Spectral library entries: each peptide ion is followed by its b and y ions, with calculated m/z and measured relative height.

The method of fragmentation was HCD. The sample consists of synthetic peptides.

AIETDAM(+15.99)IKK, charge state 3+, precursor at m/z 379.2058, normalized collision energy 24
147.113/1702 y(1)
185.128/3618 b(2)
275.208/1064 y(2)
303.686/1277 y(5) 2+
361.199/851 y(6) 2+
388.292/851 y(3)
411.723/4255 y(7) 2+
476.244/10000 y(8) 2+
532.786/1489 y(9) 2+
535.327/851 y(4)
606.364/1702 y(5)
721.391/2979 y(6)
822.439/1277 y(7)
951.482/213 y(8)

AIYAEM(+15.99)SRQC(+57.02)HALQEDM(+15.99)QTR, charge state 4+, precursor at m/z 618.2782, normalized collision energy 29
175.119/200 y(1)
185.128/1600 b(2)
276.167/100 y(2)
348.192/100 b(3)
404.225/300 y(3)
551.261/400 y(4)
554.259/400 y(9) 2+
602.275/100 b(15) 3+
613.768/400 b(10) 2+
622.788/200 y(10) 2+
641.614/100 y(15) 3+
666.288/500 y(5)
682.298/1000 b(11) 2+
684.628/1000 y(16) 3+
708.307/2100 y(17) 3+
732.315/300 b(18) 3+
762.661/10000 y(18) 3+
795.330/700 y(6)
800.356/300 y(19) 3+
923.389/900 y(7)
1026.438/300 y(16) 2+
1036.473/900 y(8)
1061.957/200 y(17) 2+
1107.510/400 y(9)

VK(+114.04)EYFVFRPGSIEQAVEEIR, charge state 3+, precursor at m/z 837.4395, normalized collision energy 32
175.119/400 y(1)
288.203/700 y(2)
342.214/500 b(2)
417.246/200 y(3)
471.256/600 b(3)
546.288/200 y(4)
592.317/100 b(8) 2+
634.320/200 b(4)
645.357/100 y(5)
664.346/100 y(12) 2+
716.394/300 y(6)
742.397/600 y(13) 2+
781.388/300 b(5)
815.931/1300 y(14) 2+
844.452/400 y(7)
865.465/1400 y(15) 2+
880.456/100 b(6)
938.999/3201 y(16) 2+
973.495/200 y(8)
1020.531/5498 y(17) 2+
1085.052/10000 y(18) 2+
1206.121/600 y(19) 2+
1327.685/800 y(12)

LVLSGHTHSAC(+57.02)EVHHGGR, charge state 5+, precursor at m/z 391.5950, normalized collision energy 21
213.160/1100 b(2)
213.614/800 y(4) 2+
282.143/300 y(5) 2+
289.162/500 y(3)
331.678/500 y(6) 2+
370.502/100 y(10) 3+
396.199/200 y(7) 2+
426.221/600 y(4)
449.871/200 y(12) 3+
476.214/800 y(8) 2+
495.557/700 y(13) 3+
511.733/300 y(9) 2+
514.564/2000 y(14) 3+
543.575/10000 y(15) 3+
555.249/600 y(10) 2+
563.280/300 y(5)
581.269/2200 y(16) 3+
582.285/400 b(11) 2+
623.778/400 y(11) 2+
674.302/400 y(12) 2+

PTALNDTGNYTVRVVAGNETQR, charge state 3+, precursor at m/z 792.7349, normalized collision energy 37
175.119/4600 y(1)
199.108/3201 b(2)
270.145/3701 b(3)
303.178/600 y(2)
383.229/500 b(4)
404.225/2200 y(3)
533.268/400 y(4)
565.307/600 y(10) 2+
612.299/500 b(6)
614.841/800 y(11) 2+
665.365/600 y(12) 2+
704.332/1801 y(6)
746.897/800 y(13) 2+
775.369/2600 y(7)
803.918/400 y(14) 2+
832.429/2900 y(15) 2+
874.438/3201 y(8)
882.953/10000 y(16) 2+
940.466/3899 y(17) 2+
973.506/2000 y(9)
997.488/6401 y(18) 2+
1054.030/3601 y(19) 2+
1089.549/3899 y(20) 2+
1140.072/1700 y(21) 2+

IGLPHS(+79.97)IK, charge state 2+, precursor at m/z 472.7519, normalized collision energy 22
147.113/700 y(1)
171.113/1600 b(2)
260.197/600 y(2)
282.631/100 y(4) 2+
284.197/2700 b(3)
331.157/2500 y(5) 2+
381.250/100 b(4)
387.699/2000 y(6) 2+
416.210/2700 y(7) 2+
427.195/600 y(3)
518.309/400 b(5)
564.254/300 y(4)
661.307/10000 y(5)
774.391/600 y(6)
798.391/100 b(7)
831.412/2500 y(7)

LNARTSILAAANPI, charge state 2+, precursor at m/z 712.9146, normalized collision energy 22
229.155/10000 y(2)
343.198/1700 y(3)
414.235/500 y(4)
470.782/500 b(9) 2+
485.272/600 y(5)
506.301/1500 b(10) 2+
541.819/1300 b(11) 2+
556.320/400 b(5)
598.841/1801 b(12) 2+
599.351/600 y(12) 2+
647.367/600 b(13) 2+
669.393/300 y(7)
756.436/400 b(7)
869.520/700 b(8)
940.557/1100 b(9)
1011.595/800 b(10)
1082.632/1801 b(11)
1196.675/6899 b(12)
1197.695/2500 y(12)